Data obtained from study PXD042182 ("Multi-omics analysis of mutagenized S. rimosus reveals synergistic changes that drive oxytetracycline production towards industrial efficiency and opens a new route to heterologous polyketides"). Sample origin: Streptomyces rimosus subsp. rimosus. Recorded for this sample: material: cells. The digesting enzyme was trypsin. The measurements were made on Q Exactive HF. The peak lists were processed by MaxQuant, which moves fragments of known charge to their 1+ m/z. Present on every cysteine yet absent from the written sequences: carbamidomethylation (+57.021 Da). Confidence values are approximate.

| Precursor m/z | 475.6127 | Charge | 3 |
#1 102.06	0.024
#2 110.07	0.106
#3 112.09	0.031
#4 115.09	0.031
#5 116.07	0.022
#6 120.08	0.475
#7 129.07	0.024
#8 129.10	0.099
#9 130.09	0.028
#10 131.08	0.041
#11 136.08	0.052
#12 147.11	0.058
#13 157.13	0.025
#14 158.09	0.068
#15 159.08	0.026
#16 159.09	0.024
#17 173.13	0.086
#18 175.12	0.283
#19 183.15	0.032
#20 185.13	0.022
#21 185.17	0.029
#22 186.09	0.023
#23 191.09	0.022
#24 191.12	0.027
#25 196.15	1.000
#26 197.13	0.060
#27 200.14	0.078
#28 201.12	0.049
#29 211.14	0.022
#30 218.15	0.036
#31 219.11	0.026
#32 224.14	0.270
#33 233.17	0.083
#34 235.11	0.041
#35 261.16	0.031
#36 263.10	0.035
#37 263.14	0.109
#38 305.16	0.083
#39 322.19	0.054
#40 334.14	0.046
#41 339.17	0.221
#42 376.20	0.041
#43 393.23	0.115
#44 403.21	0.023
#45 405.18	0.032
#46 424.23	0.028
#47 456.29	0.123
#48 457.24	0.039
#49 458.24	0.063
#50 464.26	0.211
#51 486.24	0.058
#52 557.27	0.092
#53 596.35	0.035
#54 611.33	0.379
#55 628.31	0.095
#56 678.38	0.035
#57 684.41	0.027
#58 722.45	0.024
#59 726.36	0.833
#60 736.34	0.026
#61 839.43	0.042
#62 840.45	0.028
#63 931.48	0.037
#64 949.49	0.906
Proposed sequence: PKPLSLAFDPIAR [0.60]
Identified fragments:
m/z 175.12: y1
m/z 456.29: y4
m/z 158.09: y1-NH3
m/z 112.09: imm. R-NH3
m/z 120.08: imm. F